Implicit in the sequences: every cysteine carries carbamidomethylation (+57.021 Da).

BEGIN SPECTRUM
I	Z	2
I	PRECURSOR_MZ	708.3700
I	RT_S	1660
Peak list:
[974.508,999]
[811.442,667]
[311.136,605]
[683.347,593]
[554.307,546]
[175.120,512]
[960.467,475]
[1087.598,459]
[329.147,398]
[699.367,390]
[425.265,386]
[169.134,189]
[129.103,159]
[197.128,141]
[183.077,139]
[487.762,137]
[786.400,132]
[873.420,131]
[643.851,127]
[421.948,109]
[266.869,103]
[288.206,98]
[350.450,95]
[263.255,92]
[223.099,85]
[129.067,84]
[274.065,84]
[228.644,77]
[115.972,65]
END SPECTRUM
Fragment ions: y1 = 175.120 | y2 = 288.206 | y3 = 425.265 | y4 = 554.307 | y5 = 683.347 | y6 = 811.442 | y7 = 974.508 | y7^2 = 487.762 | y8 = 1087.598 | y10^2 = 643.851 | b3 = 329.147 | b2-H2O = 183.077 | b3-H2O = 311.136 | precursor-H2O^2 = 699.367
Best hit: EAQLYKEEHLR (firm, 99%)
PTMs: none
Formula: C62H98N18O20
Mass error: +3.5 ppm
Matched intensity: 75%
Protein match: Exocyst complex component 3 (EXOC3, O60645)
Protein positions: 468-478

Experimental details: The biological material was derived from Homo sapiens. Fragmented using HCD.